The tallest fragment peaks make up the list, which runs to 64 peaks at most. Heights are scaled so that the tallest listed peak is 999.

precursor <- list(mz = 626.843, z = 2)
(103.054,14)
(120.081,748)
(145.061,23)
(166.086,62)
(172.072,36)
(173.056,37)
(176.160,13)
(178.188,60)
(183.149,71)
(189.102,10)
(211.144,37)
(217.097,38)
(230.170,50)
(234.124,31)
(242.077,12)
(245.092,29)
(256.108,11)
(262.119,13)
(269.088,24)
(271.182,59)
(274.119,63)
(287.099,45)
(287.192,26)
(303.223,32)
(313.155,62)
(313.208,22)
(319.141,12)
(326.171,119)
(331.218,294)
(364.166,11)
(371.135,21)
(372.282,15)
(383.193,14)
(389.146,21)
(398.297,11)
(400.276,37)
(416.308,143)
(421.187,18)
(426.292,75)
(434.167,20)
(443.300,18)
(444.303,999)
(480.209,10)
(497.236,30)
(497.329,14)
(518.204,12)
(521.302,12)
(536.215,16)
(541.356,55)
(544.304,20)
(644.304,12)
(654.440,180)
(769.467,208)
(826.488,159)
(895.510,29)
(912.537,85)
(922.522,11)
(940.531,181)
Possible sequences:
1. [TMT6plex]-TIPIDGNFF (0.99)
PTMs: a TMT 6/10/11-plex tag on the N-terminus
Elemental formula: C57[13C]4H90N11[15N]O16
Explained intensity: 86%
Protein's organism: Homo sapiens
Peptide ends: one end was not made by the enzyme
Order taken from the database: none
Assigned peaks:
(103.054,14) "n/a"
(120.081,748) "imm F"
(145.061,23) "internal DG-CO"
(166.086,62) "y1"
(172.072,36) "internal GN"
(173.056,37) "internal DG"
(176.160,13) "n/a"
(178.188,60) "n/a"
(183.149,71) "internal IP-CO"
(189.102,10) "n/a"
(211.144,37) "internal IP"
(217.097,38) "n/a"
(230.170,50) "intact tag"
(234.124,31) "internal NF-CO"
(242.077,12) "n/a"
(245.092,29) "n/a"
(256.108,11) "n/a"
(262.119,13) "internal NF"
(269.088,24) "n/a"
(271.182,59) "n/a"
(274.119,63) "n/a"
(287.099,45) "internal DGN"
(287.192,26) "n/a"
(303.223,32) "a1"
(313.155,62) "y2"
(313.208,22) "n/a"
(319.141,12) "internal GNF"
(326.171,119) "internal PID"
(331.218,294) "b1"
(364.166,11) "n/a"
(371.135,21) "n/a"
(372.282,15) "n/a"
(383.193,14) "internal PIDG"
(389.146,21) "n/a"
(398.297,11) "n/a"
(400.276,37) "n/a"
(416.308,143) "a2"
(421.187,18) "n/a"
(426.292,75) "b2-H2O"
(434.167,20) "internal DGNF"
(443.300,18) "n/a"
(444.303,999) "b2"
(480.209,10) "n/a"
(497.236,30) "internal PIDGN"
(497.329,14) "n/a"
(518.204,12) "n/a"
(521.302,12) "n/a"
(536.215,16) "n/a"
(541.356,55) "b3"
(544.304,20) "n/a"
(644.304,12) "internal PIDGNF"
(654.440,180) "b4"
(769.467,208) "b5"
(826.488,159) "b6"
(895.510,29) "n/a"
(912.537,85) "a7"
(922.522,11) "b7-H2O"
(940.531,181) "b7"

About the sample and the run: Species of origin: Homo sapiens. Proteins were subjected to digestion with trypsin. Acquisition details: instrument Q Exactive, fragmentation HCD.